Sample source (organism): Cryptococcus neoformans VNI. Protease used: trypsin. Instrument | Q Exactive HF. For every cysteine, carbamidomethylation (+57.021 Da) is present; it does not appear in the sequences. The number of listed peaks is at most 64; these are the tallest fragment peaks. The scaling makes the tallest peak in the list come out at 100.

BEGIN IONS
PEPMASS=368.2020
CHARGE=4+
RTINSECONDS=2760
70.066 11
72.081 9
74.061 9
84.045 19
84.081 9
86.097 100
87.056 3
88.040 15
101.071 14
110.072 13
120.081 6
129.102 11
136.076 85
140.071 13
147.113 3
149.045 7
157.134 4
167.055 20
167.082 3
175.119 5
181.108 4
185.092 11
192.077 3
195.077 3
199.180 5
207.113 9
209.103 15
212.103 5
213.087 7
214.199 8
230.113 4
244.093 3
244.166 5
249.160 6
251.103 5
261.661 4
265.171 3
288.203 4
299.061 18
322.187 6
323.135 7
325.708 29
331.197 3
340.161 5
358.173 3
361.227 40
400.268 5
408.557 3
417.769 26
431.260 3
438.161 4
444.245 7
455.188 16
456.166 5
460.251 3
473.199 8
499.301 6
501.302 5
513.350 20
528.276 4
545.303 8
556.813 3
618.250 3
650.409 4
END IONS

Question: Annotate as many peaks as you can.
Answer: y1 +K at 147.11, y1^2 at 74.06, y2 +P at 244.17, y3 +R at 400.27, y4 +L at 513.35, y5 +H at 650.41, y5^2 at 325.71, y6^2 +A at 361.23, y7^2 +L at 417.77, y8^2 +Y at 499.30, y9^2 +D at 556.81, b2 +QT at 230.11, b3 +Q at 358.17, b4 +D at 473.20, y1-H2O at 129.10, b2-H2O at 212.10, b2-NH3 at 213.09, b3-H2O at 340.16, b4-H2O at 455.19, b5-H2O at 618.25, a1 at 101.07, int AH-CO at 181.11, int AH at 209.10, int QD at 244.09, int LAH at 322.19, Imm-P at 70.07, Imm-Q-NH3 at 84.05, Imm-K-NH3 at 84.08, Imm-L/I at 86.10, Imm-D at 88.04, Imm-H at 110.07, Imm-Y at 136.08

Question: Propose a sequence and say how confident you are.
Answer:
1. QTQDYLAHLRPK, 0.99

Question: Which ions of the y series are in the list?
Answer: y1, y2, y3, y4, y5, y6, y7, y8 and y9.

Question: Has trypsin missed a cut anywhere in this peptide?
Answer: It has none.